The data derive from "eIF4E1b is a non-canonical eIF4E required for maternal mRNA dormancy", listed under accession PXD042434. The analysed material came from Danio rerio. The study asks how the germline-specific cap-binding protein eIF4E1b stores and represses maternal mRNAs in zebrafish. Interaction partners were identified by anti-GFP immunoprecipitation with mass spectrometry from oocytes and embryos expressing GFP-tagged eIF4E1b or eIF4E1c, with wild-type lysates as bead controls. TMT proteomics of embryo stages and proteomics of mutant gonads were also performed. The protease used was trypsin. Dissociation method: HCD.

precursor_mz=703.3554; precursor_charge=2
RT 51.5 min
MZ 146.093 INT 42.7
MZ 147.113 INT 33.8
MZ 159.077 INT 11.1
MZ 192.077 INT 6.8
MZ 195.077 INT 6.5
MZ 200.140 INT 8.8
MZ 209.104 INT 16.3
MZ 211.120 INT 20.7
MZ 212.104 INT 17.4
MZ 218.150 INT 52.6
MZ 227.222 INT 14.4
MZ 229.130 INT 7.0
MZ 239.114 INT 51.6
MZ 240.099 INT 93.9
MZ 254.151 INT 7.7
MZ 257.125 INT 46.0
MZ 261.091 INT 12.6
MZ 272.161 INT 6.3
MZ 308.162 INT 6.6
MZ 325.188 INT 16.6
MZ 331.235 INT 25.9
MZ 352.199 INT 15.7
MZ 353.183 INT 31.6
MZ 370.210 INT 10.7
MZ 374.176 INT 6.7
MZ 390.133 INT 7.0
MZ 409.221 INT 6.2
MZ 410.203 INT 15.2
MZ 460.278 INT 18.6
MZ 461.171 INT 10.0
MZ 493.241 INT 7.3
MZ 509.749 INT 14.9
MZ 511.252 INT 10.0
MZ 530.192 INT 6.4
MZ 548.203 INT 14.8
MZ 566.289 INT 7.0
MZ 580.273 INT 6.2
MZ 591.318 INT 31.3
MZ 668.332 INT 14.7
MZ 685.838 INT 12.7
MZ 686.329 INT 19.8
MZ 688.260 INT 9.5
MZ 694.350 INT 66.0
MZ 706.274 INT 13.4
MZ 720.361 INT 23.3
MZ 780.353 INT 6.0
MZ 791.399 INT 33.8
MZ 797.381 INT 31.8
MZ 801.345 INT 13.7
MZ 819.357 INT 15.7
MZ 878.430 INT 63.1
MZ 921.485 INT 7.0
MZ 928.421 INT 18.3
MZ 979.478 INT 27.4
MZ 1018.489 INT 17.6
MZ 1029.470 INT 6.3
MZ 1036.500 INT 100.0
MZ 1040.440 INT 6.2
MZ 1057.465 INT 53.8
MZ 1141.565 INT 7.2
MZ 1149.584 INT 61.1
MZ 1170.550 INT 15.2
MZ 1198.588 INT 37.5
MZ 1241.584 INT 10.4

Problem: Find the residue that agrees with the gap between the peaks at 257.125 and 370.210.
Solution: Gap: 113.085 | Match: leucine or isoleucine (L/I) | Residue mass: 113.084

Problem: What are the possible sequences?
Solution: QQLGTSAEMEIAK
Reliability: firm

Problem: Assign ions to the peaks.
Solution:
| m/z | ion |
|---|---|
| 147.11 | y1+ |
| 218.15 | y2+ |
| 331.24 | y3+ |
| 460.28 | y4+ |
| 591.32 | y5+ |
| 720.36 | y6+ |
| 791.40 | y7+ |
| 878.43 | y8+ |
| 979.48 | y9+ |
| 1036.50 | y10+ |
| 1149.58 | y11+ |
| 257.13 | b2+ |
| 370.21 | b3+ |
| 200.14 | y2-H2O+ |
| 1018.49 | y10-H2O+ |
| 509.75 | y10-H2O++ |
| 566.29 | y11-H2O++ |
| 239.11 | b2-H2O+ |
| 240.10 | b2-NH3+ |
| 352.20 | b3-H2O+ |
| 353.18 | b3-NH3+ |
| 409.22 | b4-H2O+ |
| 410.20 | b4-NH3+ |
| 511.25 | b5-NH3+ |
| 668.33 | b7-H2O+ |
| 797.38 | b8-H2O+ |
| 928.42 | b9-H2O+ |
| 1057.47 | b10-H2O+ |
| 1170.55 | b11-H2O+ |
| 1241.58 | b12-H2O+ |
| 229.13 | a2+ |
| 694.35 | p-H2O++ |
| 159.08 | internal GT |
| 254.15 | internal LGT-H2O |
| 261.09 | internal EM |
| 272.16 | internal LGT |
| 374.18 | internal MEI |
| 390.13 | internal EME |
| 461.17 | internal AEME |